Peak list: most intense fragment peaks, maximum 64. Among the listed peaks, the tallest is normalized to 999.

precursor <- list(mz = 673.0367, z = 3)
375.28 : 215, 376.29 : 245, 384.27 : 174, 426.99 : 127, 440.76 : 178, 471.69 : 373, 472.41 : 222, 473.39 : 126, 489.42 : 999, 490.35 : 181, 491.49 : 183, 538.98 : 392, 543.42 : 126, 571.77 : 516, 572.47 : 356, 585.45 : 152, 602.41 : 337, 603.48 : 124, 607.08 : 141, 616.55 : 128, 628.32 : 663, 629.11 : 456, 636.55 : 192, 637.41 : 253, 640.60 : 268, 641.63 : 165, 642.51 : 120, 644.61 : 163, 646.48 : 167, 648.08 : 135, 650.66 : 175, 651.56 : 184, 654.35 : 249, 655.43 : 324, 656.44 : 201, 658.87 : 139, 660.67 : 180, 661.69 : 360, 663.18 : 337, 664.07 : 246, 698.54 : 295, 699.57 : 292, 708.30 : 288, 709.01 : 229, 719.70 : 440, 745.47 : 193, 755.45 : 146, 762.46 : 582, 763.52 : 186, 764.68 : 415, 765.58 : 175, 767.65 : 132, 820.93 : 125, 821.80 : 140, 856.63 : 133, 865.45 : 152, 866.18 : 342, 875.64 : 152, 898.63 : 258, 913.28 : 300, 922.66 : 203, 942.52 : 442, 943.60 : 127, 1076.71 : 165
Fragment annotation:
mz,ion
375.28,y3
489.42,y4
602.41,y5
762.46,y6
875.64,y7
660.67,y11^2
698.54,b5
898.63,b7
571.77,b9^2
628.32,b10^2
865.45,b14^2
745.47,y6-NH3
856.63,b14-H2O^2
490.35,y4 13C
603.48,y5 13C
763.52,y6 13C
Possible sequences:
1. (tmt)-VVAAQSLDELC(cam)INSIR | very strong
Formula: C83[13C]4H150N23[15N]O28S
Calculated monoisotopic mass: 2016.0877 Da
Share of listed intensity explained: 32%
Backbone bonds with an ion: 8 of 15
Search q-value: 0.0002
Protein match: Transketolase (Synpcc7942_0538, Q31QU9)
Position in protein: 2-17
Species: Synechococcus elongatus
Observed mass: 2016.088 Da
Residues whose order the peaks leave open: V1-Q5, S6-L7, D8-E9, I15-R16

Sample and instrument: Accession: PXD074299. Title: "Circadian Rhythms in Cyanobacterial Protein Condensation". Origin (species): Synechococcus elongatus PCC 7942 = FACHB-805. Conditions of this sample: strain: PCC 7942; time: dawn; extract: soluble supernatant fraction. Proteins were cut into peptides with trypsin. Precursors were fragmented using CID; instrument: Orbitrap Fusion Lumos. Fragment m/z values are accurate only to about 0.5.